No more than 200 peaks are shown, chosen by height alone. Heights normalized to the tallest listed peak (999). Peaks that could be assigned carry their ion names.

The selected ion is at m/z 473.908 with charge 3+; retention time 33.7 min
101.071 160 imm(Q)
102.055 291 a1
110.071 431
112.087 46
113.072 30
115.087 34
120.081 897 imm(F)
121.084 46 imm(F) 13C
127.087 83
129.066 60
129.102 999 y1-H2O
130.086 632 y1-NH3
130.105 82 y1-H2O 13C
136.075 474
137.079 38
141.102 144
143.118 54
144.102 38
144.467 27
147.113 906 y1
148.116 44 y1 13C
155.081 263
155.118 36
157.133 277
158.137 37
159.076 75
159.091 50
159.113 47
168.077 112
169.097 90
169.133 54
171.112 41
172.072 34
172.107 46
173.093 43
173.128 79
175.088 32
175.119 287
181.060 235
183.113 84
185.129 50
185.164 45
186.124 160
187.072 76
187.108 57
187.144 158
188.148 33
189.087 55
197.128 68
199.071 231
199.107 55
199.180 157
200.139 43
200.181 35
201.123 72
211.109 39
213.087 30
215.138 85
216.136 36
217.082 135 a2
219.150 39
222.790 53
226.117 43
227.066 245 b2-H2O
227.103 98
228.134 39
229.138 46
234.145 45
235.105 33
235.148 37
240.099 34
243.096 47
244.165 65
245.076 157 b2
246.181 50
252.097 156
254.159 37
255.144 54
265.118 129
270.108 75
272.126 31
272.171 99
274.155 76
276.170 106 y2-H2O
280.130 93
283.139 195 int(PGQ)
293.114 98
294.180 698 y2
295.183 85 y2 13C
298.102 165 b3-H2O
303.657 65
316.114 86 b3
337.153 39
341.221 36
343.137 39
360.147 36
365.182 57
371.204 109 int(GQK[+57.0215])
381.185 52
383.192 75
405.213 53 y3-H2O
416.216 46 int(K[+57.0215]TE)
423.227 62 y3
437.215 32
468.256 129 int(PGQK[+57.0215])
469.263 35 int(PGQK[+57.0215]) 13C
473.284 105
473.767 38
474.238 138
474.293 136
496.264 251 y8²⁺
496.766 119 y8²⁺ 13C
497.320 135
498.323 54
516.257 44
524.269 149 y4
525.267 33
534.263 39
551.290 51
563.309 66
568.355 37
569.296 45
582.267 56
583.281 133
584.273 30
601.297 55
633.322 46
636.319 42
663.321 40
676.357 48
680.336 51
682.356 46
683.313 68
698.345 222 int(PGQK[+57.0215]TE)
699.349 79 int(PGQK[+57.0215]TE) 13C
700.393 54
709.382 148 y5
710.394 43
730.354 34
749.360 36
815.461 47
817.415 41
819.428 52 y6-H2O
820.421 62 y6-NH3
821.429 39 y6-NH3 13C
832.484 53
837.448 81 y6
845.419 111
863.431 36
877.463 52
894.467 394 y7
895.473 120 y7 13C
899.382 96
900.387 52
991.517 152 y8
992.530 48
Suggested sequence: EDALPGQK[+57.0215]TEFK (very likely, 90%)
Molecular formula: C62H98N16O22 | Calculated monoisotopic mass: 1418.7042 Da | Explained intensity: 48% | Cleavages seen: 10 of 11 | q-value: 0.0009 | Organism: Homo sapiens

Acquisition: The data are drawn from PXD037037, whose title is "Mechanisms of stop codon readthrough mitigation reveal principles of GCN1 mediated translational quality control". The study covers Caenorhabditis elegans and Homo sapiens. The proteins underwent trypsin digestion. Spectra from Q Exactive HF, fragmentation method HCD.